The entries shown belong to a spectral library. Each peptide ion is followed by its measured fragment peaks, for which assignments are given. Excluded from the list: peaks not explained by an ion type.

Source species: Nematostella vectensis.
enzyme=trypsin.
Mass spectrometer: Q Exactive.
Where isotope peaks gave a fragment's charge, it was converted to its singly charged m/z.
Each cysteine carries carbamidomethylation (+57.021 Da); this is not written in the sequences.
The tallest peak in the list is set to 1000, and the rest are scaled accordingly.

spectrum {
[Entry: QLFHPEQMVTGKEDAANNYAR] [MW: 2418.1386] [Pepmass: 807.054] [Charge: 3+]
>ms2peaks
175.119	111 y1
214.155	130 a2
225.124	33 b2-17
229.131	47 y2-17
242.149	38 b2
287.171	53 internal TGK
355.163	89 internal PEQ
389.218	44 b3
431.711	35 b7-18^2+
486.199	29 internal PEQM
508.268	57 b4-18
509.250	119 b4-17
523.263	30 y4
576.272	48 y10^2+
604.789	32 y11^2+
637.309	126 y5
655.312	49 y12^2+
708.340	164 y6
779.373	240 y7
801.056	220 precursor-18^3+
894.405	350 y8
1007.466	217 y18-17^2+
1015.970	47 y18^2+
1023.453	481 y9
1093.523	38 b9-17
1208.562	252 y11
1309.608	163 y12
1893.877	1000 y17
}
ID confidence: secure

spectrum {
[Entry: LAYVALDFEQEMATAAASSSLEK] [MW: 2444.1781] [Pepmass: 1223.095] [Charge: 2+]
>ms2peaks
185.129	122 b2
284.197	78 internal VAL
300.155	121 internal ALD
334.176	304 internal AYV
348.192	876 b3
399.223	86 internal VALD
405.215	492 internal AYVA
419.267	245 a4
447.260	230 b4
476.270	258 y4
490.300	268 a5
518.299	821 b5
563.304	282 y5
603.390	82 a6
631.380	237 b6
650.335	866 y6
721.371	877 y7
746.407	348 b7
792.407	1000 y8
863.440	569 y9
964.493	758 y10
1035.533	839 y11
1166.571	962 y12
1279.611	106 b11
1295.619	932 y13
1423.674	558 y14
1552.710	749 y15
1699.779	824 y16
1797.778	108 y17-17
1814.803	788 y17
1927.907	420 y18
1998.953	433 y19
}
ID confidence: secure